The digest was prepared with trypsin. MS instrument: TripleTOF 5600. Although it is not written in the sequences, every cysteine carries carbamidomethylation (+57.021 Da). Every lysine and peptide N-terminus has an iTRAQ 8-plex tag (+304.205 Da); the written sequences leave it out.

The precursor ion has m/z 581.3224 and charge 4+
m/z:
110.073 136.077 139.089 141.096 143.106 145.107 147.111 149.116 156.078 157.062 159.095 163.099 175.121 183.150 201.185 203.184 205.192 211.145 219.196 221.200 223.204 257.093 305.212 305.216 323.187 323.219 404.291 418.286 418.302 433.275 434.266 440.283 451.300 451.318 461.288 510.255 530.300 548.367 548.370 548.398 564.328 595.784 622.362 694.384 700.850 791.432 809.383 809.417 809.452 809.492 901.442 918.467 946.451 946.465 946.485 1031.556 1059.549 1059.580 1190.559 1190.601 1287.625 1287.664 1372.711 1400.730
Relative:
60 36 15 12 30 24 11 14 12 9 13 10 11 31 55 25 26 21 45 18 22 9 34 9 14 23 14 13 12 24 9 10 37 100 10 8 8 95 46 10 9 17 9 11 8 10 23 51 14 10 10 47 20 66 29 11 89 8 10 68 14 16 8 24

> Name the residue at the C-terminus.
Lysine (K)

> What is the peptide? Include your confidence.
QFNDHLMPLISSSPK
Estimated confidence: firm, 99%

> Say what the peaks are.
{"imm. H": 110.073, "cleaved tag": 305.212, "b1": 433.275, "y1": 451.318, "y2": 548.370, "b3": 694.384, "b4": 809.417, "y5": 809.452, "b5": 946.465, "a6": 1031.556, "b6": 1059.549, "b7": 1190.601, "b8": 1287.664, "b9": 1400.730}

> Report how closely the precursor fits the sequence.
Calculated m/z 581.3239 implies an error of -2.5 ppm.

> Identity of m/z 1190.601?
You are looking at b7 at m/z 1190.601, which corresponds to the first 7 residues (QFNDHLM), charge 1+.

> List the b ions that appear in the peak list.
b1, b3, b4, b5, b6, b7, b8 and b9.